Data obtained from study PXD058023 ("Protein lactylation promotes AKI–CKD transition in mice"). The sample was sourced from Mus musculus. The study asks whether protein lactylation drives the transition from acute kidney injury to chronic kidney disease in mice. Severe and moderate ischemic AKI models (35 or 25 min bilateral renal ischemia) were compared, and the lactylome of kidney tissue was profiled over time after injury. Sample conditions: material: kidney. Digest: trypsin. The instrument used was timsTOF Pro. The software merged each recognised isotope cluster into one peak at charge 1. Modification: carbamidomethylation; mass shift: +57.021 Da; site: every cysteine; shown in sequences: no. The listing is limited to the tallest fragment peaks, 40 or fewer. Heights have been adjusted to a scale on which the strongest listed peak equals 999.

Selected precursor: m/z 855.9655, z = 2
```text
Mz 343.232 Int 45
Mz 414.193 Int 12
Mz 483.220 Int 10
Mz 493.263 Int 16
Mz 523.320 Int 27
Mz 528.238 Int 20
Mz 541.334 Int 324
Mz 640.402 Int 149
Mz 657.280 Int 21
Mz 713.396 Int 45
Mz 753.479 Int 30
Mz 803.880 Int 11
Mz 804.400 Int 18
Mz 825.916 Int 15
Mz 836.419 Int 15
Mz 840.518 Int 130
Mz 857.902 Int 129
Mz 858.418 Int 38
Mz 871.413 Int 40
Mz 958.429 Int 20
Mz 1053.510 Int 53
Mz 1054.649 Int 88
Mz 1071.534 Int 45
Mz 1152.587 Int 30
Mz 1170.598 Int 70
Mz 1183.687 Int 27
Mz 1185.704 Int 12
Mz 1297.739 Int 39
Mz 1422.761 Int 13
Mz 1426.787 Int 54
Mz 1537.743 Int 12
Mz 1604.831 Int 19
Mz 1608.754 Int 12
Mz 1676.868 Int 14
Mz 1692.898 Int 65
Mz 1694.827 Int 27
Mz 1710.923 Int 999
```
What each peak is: 343.232: y3 | 414.193: b4 | 523.320: y5-H2O | 528.238: b5 | 541.334: y5 | 640.402: y6 | 657.280: b6 | 713.396: y12++ | 753.479: y7 | 840.518: y8 | 871.413: b7 | 958.429: b8 | 1053.510: b9-H2O | 1054.649: y9 | 1071.534: b9 | 1152.587: b10-H2O | 1170.598: b10 | 1183.687: y10 | 1297.739: y11 | 1710.923: parent
Best match: DGLQNEK[hydroxyisobutyryl]SIVPTPVK, probability 90%
Formula: C75H127N19O26
Matched intensity: 82%
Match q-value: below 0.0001
From protein: Hydroxymethylglutaryl-CoA lyase, mitochondrial (Hmgcl, P38060)
Location: 42-56
Order taken from the database: D1-L3, P11-T12, P13-K15